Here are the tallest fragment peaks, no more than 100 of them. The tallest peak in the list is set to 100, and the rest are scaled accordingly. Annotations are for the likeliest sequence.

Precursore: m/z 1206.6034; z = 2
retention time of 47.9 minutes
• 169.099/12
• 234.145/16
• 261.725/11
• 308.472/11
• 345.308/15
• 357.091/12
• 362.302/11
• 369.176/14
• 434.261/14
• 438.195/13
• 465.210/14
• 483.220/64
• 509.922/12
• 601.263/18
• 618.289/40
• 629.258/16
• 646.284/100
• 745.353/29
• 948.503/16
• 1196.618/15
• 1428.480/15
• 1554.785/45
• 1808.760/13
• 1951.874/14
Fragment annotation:
  234.145 y2+
  434.261 y4+
  948.503 y9+
  1196.618 y11+
  1554.785 y14+
  369.176 b3+
  483.220 b4+
  646.284 b5+
  745.353 b6+
  465.210 b4-H2O+
  629.258 b5-NH3+
  618.289 a5+
Candidates, best first:
#1 (+26)-LDNNYVLPFNTFTQEGVTVSK (confidence 40%)
Measured neutral mass: 2411.192 Da

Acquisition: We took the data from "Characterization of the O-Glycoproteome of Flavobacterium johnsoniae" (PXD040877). Source organism: Flavobacterium johnsoniae UW101. Sample details: strain: UW101; extract: SDS-PAGE gel bands, trypsin digest. Protease for the digest: trypsin. The mass spectrometer used for acquisition was Orbitrap Fusion Lumos.